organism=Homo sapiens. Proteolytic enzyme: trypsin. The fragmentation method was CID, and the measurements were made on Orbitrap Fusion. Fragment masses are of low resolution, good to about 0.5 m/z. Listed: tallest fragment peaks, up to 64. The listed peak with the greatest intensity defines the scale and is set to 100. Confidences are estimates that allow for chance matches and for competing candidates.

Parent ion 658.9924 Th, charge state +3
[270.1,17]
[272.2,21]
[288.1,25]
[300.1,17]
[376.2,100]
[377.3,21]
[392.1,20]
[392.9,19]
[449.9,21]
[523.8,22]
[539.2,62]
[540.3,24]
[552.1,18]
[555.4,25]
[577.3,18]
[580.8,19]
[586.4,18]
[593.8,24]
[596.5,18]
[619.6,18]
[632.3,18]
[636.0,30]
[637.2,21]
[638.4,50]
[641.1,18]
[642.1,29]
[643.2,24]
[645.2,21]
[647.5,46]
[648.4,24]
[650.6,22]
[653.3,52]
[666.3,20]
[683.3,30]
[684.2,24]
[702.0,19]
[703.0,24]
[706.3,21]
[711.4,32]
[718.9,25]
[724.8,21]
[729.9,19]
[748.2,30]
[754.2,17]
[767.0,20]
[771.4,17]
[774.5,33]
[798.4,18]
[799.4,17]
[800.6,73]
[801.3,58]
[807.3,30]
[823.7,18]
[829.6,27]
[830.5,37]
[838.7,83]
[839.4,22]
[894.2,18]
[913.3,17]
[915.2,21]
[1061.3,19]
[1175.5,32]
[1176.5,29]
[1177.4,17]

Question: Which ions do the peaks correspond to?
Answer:
376.2: y1
539.2: y2
653.3: y3
915.2: y5
555.4: b5
683.3: b6
798.4: b7
913.3: b8
1175.5: b10
718.9: b12^2
666.3: b6-NH3
300.1: a3
800.6: b13^2 or y4
377.3: y1 13C
540.3: y2 13C
1176.5: b10 13C

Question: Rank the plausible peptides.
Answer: VVENLQDDFDFNYK[TMT6plex] (near certain, 99%)

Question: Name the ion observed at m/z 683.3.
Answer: m/z 683.3 represents b6, namely the first 6 residues (VVENLQ), charge 1+.